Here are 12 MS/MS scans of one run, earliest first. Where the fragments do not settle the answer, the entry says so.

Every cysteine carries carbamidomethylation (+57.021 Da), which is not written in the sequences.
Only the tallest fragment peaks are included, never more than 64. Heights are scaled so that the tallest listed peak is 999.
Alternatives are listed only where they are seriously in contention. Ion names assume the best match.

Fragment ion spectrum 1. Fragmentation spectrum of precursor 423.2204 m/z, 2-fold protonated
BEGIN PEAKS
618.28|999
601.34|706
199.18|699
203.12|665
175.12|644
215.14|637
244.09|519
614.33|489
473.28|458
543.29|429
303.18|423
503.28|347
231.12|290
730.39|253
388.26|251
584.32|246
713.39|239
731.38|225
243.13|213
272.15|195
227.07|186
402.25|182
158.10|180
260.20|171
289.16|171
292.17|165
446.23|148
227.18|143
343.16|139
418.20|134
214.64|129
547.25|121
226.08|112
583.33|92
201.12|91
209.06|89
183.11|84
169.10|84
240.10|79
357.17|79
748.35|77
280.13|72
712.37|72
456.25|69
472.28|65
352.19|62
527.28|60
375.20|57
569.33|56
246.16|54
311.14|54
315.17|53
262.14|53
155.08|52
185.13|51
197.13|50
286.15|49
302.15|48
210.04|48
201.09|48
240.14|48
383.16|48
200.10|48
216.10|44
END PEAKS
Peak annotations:
260.20: y2
388.26: y4
503.28: y5
244.09: b2
343.16: b3
713.39: y7-NH3
226.08: b2-H2O
227.07: b2-NH3
216.10: a2
315.17: a3
Assignment: DQVDGAIK
Certainty: 0.70
Could also be: MVAPAAER as its M+1 isotope - 0.10
Neutral mass: 844.426 Da
Another precursor seems to contribute: LIAEDGAR/2 at m/z 422.73, with y1 175.12, b2 227.18, y2 246.16, y3 303.18, y4 418.20, y5 547.25, y6 618.28

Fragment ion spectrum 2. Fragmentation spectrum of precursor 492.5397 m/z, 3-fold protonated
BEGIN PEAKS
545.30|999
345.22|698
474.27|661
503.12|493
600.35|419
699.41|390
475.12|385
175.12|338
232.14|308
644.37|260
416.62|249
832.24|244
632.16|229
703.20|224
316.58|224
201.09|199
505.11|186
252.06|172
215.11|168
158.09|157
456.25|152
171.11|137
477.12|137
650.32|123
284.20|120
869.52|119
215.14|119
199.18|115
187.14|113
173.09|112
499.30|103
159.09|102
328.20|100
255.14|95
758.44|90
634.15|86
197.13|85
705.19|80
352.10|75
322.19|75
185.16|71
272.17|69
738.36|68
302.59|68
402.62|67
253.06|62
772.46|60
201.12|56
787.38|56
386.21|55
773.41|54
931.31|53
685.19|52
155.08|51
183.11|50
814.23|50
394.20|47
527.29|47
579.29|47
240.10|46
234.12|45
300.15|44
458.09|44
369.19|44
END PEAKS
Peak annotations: none
Assignment: no confident match
Neutral mass: 1474.597 Da

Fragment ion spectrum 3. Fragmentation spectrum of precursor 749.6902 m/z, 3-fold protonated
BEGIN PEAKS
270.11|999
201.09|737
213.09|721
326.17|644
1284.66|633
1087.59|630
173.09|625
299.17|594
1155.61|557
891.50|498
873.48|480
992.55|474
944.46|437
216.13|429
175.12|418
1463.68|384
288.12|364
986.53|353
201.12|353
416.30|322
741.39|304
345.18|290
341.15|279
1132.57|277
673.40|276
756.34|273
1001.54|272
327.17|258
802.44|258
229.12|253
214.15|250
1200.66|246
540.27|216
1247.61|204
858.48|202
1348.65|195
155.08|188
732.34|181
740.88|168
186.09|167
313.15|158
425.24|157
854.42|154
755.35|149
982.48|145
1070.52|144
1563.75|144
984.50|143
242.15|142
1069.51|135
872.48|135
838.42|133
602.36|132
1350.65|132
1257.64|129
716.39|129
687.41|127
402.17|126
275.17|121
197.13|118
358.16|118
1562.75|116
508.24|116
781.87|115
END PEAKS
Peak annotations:
175.12: y1
416.30: y3
602.36: y5
673.40: y6
802.44: y7
873.48: y8
1001.54: y9
1132.57: y10
1247.61: y11
1348.65: y12
1463.68: y13
732.34: y13++
1562.75: y14
781.87: y14++
838.42: y15++
944.46: y17++
201.09: b2
288.12: b3
984.50: y9-NH3
270.11: b3-H2O
341.15: b4-H2O
173.09: a2
326.17: internal PDL
425.24: internal PDLV
540.27: internal PDLVD
1563.75: y14 13C
Assignment: AESAPDLVDTDMQAEAADKIR as its M+1 isotope
Certainty: 0.90
Could also be: none
Elemental formula: C92H152N26O37S
Neutral mass: 2246.049 Da (M+1 peak)
Another precursor seems to contribute: NALITGASGGIGGAIAR/2 at m/z 749.92, with b2 186.09, b3 299.17, y10 858.48, y12 986.53, y13 1087.59, y14 1200.66

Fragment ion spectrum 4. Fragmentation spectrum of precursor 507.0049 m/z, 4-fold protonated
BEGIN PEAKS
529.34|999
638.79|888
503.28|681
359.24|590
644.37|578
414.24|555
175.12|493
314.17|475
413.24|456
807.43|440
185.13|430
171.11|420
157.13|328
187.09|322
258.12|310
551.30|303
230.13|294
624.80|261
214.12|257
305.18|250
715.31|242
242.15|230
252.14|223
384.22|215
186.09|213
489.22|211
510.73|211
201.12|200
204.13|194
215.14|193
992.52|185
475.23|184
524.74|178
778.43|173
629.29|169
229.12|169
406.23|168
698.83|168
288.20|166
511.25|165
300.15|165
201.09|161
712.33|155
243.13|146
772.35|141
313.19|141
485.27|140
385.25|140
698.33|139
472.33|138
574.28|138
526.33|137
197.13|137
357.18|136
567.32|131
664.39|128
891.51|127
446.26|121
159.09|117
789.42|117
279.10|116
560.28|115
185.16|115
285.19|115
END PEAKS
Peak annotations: none
Assignment: unidentified
Neutral mass: 2023.990 Da

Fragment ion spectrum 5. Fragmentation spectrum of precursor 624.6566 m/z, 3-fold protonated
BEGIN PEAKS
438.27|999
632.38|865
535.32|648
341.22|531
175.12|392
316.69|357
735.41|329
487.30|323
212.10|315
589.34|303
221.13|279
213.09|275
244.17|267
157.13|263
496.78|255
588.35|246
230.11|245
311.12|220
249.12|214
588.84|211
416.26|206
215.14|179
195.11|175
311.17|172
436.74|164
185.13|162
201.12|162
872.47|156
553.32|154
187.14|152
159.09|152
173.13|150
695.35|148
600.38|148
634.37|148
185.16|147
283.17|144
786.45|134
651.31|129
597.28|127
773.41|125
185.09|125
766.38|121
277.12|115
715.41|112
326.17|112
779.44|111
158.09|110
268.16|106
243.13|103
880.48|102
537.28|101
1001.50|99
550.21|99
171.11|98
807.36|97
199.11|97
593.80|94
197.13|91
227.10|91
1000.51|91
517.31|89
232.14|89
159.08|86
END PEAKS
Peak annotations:
244.17: y2
341.22: y3
171.11: y3++
438.27: y4
535.32: y5
268.16: y5++
632.38: y6
316.69: y6++
779.44: y7
230.11: b3
212.10: b3-H2O
311.17: b4-H2O
Assignment: GATVTFEGDITFPPPPPK as its M+1 isotope
Certainty: 0.90
Could also be: none
Elemental formula: C88H131N19O26
Neutral mass: 1870.948 Da (M+1 peak)
Another precursor seems to contribute: IAPDLSKDEIADIAAVAR/3 at m/z 623.34, with y1 175.12, b2 185.13, y4 416.26, y5 487.30, y6 600.38, y7 715.41, y8 786.45

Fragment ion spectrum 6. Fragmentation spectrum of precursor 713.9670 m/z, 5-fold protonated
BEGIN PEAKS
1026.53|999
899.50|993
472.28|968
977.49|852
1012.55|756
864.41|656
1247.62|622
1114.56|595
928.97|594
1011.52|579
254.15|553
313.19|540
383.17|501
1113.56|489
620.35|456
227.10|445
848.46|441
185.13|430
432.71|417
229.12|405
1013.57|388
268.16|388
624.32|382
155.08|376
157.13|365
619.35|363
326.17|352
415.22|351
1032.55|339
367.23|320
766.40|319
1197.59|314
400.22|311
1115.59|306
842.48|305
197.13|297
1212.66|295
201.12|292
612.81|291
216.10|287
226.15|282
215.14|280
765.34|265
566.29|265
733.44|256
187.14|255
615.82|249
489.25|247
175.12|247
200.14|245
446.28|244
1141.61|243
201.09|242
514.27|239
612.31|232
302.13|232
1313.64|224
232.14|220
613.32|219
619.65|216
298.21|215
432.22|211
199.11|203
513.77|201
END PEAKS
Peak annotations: none
Assignment: no confident match
Neutral mass: 3564.799 Da

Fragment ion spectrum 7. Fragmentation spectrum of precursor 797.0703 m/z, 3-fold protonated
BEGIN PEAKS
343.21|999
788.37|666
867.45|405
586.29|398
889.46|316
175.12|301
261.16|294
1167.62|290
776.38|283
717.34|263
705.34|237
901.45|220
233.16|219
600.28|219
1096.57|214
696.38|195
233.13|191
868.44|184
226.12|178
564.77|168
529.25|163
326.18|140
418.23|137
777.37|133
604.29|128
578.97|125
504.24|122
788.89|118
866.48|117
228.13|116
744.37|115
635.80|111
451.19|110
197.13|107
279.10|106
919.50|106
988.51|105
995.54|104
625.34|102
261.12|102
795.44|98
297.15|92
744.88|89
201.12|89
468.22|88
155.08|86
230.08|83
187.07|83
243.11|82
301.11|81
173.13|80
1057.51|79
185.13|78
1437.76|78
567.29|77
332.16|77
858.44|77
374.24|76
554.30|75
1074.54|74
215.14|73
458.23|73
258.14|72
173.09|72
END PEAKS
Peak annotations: none
Assignment: unknown
Neutral mass: 2388.189 Da

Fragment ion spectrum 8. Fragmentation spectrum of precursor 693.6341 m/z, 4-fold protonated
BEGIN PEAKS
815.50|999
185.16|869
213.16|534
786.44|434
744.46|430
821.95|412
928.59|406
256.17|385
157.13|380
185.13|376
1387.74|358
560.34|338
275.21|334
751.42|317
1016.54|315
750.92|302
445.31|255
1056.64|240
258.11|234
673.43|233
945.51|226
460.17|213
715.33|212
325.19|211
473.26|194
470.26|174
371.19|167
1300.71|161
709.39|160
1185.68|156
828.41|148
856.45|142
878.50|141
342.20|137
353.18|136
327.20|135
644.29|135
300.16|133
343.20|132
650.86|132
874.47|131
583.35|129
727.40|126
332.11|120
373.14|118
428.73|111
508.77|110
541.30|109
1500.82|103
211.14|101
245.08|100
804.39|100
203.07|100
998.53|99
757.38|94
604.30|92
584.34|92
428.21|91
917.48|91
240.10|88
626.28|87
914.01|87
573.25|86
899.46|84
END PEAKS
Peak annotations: none
Assignment: unidentified
Neutral mass: 2770.507 Da

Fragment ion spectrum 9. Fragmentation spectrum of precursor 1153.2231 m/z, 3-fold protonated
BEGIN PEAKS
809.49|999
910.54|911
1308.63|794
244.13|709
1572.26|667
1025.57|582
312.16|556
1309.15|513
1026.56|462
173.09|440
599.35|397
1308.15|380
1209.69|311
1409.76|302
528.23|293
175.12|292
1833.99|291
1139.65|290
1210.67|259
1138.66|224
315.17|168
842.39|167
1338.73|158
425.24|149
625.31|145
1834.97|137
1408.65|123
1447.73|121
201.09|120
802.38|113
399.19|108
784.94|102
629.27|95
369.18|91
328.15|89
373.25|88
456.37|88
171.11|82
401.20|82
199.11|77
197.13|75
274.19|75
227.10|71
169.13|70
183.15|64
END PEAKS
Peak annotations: none
Assignment: unknown
Neutral mass: 3456.647 Da

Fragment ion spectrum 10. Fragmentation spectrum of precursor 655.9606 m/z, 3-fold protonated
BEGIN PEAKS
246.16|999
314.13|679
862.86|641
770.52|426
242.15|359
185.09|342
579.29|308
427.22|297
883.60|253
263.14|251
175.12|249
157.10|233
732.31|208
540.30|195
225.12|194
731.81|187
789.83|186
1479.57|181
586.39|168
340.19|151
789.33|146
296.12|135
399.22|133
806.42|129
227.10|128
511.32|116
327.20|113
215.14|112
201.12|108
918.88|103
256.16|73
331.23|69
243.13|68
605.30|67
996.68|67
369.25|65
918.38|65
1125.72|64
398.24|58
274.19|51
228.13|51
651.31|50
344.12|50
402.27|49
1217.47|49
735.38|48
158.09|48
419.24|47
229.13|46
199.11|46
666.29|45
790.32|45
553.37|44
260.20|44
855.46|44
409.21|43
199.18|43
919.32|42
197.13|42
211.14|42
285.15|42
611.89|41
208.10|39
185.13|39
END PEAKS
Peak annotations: none
Assignment: unidentified
Neutral mass: 1964.860 Da
A peptide near this m/z would explain some peaks: SPELLIAALAALK/2 at m/z 655.41, with b2 185.09, y2 260.20, b3 314.13, y3 331.23, y4 402.27, b4 427.22, b5 540.30, y6 586.39, y8 770.52, y10 996.68, y11 1125.72

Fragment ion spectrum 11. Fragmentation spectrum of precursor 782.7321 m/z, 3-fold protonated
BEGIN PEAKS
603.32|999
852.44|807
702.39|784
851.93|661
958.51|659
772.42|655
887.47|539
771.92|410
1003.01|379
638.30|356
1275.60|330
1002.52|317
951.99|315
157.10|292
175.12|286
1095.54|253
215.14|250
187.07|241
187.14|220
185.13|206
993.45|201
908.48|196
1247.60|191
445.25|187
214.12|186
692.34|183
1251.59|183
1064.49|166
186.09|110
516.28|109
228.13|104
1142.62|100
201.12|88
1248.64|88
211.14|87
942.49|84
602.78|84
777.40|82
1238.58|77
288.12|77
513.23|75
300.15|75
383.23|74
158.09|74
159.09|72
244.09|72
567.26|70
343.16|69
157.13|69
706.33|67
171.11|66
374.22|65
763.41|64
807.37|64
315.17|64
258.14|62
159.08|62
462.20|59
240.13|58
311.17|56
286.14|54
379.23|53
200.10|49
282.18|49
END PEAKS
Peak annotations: none
Assignment: no confident match
Neutral mass: 2345.174 Da

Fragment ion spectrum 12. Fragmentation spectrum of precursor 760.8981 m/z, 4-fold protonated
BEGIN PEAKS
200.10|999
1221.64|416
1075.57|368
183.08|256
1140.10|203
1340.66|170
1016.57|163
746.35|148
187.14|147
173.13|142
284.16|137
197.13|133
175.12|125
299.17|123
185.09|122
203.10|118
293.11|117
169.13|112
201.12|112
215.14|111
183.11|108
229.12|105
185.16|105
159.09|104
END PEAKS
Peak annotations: none
Assignment: no confident match
Neutral mass: 3039.563 Da

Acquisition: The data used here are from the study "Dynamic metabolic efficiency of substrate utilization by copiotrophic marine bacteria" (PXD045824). The study's record names Alteromonas macleodii and Ruegeria pomeroyi DSS-3. Experimental condition: strain: DSS-3; material: cells; medium: acetate. For digestion, trypsin was used. Measured on Orbitrap Fusion.